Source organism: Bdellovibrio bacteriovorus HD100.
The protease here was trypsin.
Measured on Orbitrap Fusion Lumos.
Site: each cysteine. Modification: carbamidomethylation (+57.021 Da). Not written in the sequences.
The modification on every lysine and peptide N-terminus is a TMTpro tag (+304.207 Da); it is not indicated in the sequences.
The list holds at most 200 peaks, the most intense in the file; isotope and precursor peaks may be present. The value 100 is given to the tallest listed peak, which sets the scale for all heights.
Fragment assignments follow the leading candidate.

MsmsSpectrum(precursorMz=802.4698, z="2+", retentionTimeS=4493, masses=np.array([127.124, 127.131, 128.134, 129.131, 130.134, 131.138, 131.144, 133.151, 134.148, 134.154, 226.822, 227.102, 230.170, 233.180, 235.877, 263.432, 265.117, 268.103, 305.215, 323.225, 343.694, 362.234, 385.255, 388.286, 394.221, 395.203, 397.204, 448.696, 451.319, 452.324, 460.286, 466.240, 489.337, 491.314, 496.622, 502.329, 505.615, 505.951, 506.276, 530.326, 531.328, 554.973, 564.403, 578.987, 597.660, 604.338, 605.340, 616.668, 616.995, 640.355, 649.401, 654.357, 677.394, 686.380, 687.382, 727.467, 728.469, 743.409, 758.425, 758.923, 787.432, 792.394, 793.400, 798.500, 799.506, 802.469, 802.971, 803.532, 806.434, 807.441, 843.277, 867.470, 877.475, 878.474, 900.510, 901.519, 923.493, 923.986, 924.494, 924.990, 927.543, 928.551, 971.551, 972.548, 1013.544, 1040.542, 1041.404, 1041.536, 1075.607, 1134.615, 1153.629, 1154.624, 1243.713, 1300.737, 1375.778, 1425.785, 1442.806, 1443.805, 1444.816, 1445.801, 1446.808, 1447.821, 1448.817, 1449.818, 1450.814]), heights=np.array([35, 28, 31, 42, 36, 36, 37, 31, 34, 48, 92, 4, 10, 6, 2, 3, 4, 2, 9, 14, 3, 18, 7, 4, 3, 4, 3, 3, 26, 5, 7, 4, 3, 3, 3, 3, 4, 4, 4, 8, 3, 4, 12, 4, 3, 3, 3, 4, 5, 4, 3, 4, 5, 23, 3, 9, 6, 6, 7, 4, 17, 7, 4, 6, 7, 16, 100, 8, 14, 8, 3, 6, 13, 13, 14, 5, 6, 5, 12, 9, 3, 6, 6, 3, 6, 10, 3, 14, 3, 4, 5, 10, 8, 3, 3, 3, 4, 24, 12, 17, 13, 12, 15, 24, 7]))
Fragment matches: y1 +K 451.319, y2 +L 564.403, y3 +Y 727.467, y4 +A 798.500, y5 +E 927.543, b1 +G 362.234, b3 +PA 530.326, b4 +F 677.394, b5 +E 806.434, b6 +A 877.475, b7 +Y 1040.542, b8 +L 1153.629, a3 502.329, a4 649.401, p^2 802.469, intact tag 305.215, reporter ion 127.124, reporter ion 127.131, reporter ion 128.134, reporter ion 129.131, reporter ion 130.134, reporter ion 131.138, reporter ion 131.144, reporter ion 133.151, reporter ion 134.148, reporter ion 134.154, y1 iso1 452.324, b3 iso1 531.328, y3 iso1 728.469, b5 iso1 807.441, b6 iso1 878.474
Shortlist:
- GPAFEAYLK - confident, 99%
Chemical formula: C64[13C]14H120N12[15N]4O19 | Explained intensity: 45% | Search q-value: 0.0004 | Source protein: GTP pyrophosphokinase (Bd1570, Q6MMQ6) | Position in protein: 521-529 | Organism: Bdellovibrio bacteriovorus | Order not shown by the fragments: P2-A3